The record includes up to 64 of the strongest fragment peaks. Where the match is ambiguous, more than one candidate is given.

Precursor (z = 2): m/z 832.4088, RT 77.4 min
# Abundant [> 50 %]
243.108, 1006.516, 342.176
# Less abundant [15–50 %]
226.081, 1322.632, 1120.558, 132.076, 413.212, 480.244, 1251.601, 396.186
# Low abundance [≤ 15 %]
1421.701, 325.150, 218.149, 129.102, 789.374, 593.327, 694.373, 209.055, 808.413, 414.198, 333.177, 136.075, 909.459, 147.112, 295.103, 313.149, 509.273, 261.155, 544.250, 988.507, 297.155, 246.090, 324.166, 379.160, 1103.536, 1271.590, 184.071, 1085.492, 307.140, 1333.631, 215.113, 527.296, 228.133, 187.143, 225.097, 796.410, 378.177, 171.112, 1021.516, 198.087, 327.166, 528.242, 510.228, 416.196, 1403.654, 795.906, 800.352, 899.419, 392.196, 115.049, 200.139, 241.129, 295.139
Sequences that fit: {"NQVAMNPTNTIFDAK": "almost certain, 99%"}
Mods: none
Elemental formula: C71H114N20O24S
Theoretical neutral mass: 1662.8036 Da
Precursor error: -0.3 ppm
Cleavages seen: 13 of 14
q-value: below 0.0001
Protein match: Heat shock-related 70 kDa protein 2 (HSPA2, P54652)
Annotated peaks: y(1)-H2O (129.102), y(1) (147.112), internal-VA (171.112), y(2)-H2O (200.139), a(2) (215.113), y(2) (218.149), b(2)-H2O (225.097), b(2)-NH3 (226.081), internal-QV (228.133), b(2) (243.108), internal-MN (246.090), internal-NPT-H2O (295.139), internal-NPT (313.149), b(3)-H2O (324.166), b(3)-NH3 (325.150), y(3) (333.177), b(3) (342.176), b(4)-NH3 (396.186), b(4) (413.212), internal-PTNT (414.198), internal-VAMN (416.196), y(4) (480.244), b(5) (544.250), y(5) (593.327), y(6) (694.373), y(7) (808.413), y(8) (909.459), y(9)-H2O (988.507), y(9) (1006.516), y(10)-NH3 (1103.536), y(10) (1120.558), y(11) (1251.601), y(12) (1322.632), y(13) (1421.701)

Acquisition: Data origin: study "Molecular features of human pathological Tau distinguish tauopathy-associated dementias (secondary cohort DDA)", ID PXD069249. organism=Homo sapiens. The sample: material: brain tissue, Brodmann area 39; extract: sarkosyl-insoluble fraction; clinical group: progressive supranuclear palsy. Protein cleavage by trypsin. Recorded with HCD fragmentation (instrument: Q Exactive HF).